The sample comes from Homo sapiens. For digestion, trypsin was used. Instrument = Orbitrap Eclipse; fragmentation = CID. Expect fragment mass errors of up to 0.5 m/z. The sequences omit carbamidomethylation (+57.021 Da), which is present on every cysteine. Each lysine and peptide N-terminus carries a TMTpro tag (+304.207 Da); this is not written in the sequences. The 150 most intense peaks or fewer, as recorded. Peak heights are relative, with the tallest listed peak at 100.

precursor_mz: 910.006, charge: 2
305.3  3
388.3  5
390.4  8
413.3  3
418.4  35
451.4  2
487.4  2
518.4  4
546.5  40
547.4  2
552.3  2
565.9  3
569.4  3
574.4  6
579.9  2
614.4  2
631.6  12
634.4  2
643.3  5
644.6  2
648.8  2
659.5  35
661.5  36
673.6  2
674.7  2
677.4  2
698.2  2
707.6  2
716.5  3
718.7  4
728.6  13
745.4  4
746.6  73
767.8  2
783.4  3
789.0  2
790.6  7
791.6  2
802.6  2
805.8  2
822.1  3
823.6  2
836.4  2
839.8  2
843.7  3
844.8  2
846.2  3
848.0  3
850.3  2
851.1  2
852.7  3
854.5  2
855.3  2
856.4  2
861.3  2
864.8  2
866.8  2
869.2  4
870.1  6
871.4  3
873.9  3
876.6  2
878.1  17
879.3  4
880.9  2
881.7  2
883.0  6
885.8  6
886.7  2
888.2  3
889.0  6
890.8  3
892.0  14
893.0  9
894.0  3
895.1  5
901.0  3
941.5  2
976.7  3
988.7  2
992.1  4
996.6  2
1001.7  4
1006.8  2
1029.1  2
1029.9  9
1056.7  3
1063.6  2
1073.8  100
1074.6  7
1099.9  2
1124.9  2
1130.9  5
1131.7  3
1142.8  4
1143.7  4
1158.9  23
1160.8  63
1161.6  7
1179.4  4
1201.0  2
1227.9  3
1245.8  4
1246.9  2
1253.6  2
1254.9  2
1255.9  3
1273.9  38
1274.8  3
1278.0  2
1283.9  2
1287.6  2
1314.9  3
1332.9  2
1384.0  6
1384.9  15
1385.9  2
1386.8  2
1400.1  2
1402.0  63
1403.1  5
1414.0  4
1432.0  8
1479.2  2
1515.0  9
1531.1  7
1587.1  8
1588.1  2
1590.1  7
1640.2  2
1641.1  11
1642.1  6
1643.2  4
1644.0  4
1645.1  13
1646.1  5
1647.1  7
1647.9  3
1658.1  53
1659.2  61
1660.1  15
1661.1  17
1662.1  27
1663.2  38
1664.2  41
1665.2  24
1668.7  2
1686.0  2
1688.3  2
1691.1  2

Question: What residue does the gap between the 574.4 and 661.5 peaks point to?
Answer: The step is 87.1; serine (S) has residue mass 87.0 and matches it.

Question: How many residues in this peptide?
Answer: Length: 13 residues.

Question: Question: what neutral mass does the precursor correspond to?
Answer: That works out to 1817.997 Da: (m/z − 1.00728) × 2.

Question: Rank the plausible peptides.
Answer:
1. LQLSPWESSVVNR	0.99

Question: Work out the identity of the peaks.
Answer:
y9	1073.8
b4	746.6
y10	1160.8
y12	1402.0
b2	546.5
y11	1273.9
y6	661.5
b3	659.5
b1	418.4
b7	1158.9
y12-NH3	1384.9
b4-H2O	728.6
b12	1645.1
a3	631.6
b6	1029.9
a1	390.4
b10	1432.0
y9 iso1	1074.6
b11	1531.1
y10 iso1	1161.6
y7	790.6
y5	574.4
y12-H2O	1384.0
b12 iso1	1646.1
y3	388.3
y12 iso1	1403.1
y10-H2O	1142.8
b10-H2O	1414.0
a4	718.7
b8	1245.8
b8-H2O	1227.9
y9-NH3	1056.7
y8	976.7
y11 iso1	1274.8
b9-H2O	1314.9
b5	843.7
y11-H2O	1255.9
y4	487.4
y7 iso1	791.6
b9	1332.9
b8 iso1	1246.9
y12-NH3 iso1	1385.9
b2 iso1	547.4
b5 iso1	844.8

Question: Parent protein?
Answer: Ensconsin (MAP7, Q14244), residues 216 to 228.

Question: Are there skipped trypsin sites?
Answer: The peptide contains none.

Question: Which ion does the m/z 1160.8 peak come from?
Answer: The ion y10 accounts for m/z 1160.8: the last 10 residues (SPWESSVVNR), charge 1+.